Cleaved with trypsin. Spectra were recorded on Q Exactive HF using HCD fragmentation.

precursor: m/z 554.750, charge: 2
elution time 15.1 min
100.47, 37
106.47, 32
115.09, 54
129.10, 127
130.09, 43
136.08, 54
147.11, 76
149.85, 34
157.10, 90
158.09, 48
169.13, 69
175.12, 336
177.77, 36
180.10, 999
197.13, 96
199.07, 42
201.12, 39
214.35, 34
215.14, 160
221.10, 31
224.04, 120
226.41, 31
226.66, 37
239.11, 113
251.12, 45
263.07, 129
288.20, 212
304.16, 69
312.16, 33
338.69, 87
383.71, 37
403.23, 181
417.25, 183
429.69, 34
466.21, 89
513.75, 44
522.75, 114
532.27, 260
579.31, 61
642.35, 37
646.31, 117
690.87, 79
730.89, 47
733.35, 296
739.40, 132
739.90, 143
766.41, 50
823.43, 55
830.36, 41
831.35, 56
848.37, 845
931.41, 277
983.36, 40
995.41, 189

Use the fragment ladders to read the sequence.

Neutral mass 1107.485 Da (precursor m/z 554.750, 2+).

The y-ion series, read from the C-terminus, with a start of 19.018 (water plus a proton):
y1 175.12: +156.10 = R
y2 304.16: +129.04 = E
y3 417.25: +113.09 = L/I
y4 532.27: +115.02 = D
y5 646.31: +114.04 = N
y6 733.35: +87.04 = S
y7 848.37: +115.02 = D
y8 995.41: +147.04 = M(+15.99)
Step from the last y ion to MH+: 113.08 = L/I

Sequence matched: IM(+15.99)DSNDLER (theoretical mass 1107.487 Da). The ladders do not distinguish L from I.

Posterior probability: 99%
Labelled peaks: y7 (848.37), y1 (175.12), y6 (733.35), y8-CH4SO (931.41), y4 (532.27), y8 (995.41), y3 (417.25), y5 (646.31), precursor-CH4SO^2 (522.75), b2-CH4SO (197.13), y2 (304.16), y7-NH3 (831.35), y1-NH3 (158.09), y7-H2O (830.36), b3-CH4SO (312.16)